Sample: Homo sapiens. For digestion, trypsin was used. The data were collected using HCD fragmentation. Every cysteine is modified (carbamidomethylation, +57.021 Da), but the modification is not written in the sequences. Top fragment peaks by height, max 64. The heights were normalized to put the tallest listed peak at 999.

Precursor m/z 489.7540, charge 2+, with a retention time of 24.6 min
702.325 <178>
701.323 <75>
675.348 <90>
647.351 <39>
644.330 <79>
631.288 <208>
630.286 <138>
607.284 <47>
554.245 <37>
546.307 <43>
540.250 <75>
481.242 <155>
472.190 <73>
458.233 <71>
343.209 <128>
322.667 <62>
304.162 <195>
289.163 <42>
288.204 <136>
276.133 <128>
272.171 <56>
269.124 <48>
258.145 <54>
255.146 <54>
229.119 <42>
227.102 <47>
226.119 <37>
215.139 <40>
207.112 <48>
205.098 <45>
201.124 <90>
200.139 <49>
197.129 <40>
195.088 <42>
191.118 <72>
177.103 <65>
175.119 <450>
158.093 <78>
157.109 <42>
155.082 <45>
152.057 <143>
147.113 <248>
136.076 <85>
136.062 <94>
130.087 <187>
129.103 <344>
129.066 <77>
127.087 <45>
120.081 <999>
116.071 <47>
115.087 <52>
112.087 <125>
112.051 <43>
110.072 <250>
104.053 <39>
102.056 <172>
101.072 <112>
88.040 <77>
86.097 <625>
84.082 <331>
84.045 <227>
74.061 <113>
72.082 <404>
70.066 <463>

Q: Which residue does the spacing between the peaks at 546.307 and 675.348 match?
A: Observed 129.041, residue mass 129.043, matched to glutamate (E).

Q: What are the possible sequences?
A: RELFEER
Match probability: 0.85

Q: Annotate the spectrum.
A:
84.045,imm. E-H2O
86.097,imm. L/I
102.056,imm. E
112.087,imm. R-NH3
120.081,imm. F
157.109,y(1)-H2O
158.093,y(1)-NH3
175.119,y(1)
269.124,b(2)-NH3
304.162,y(2)
481.242,p-NH3²⁺
546.307,b(4)
647.351,a(5)
675.348,b(5)

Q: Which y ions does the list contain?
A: y1 and y2.

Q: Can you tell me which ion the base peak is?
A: m/z 120.081 is identified as imm. F, representing the immonium ion of phenylalanine.

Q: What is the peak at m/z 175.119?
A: m/z 175.119 is due to y(1), that is, the last residue (R), charge 1+.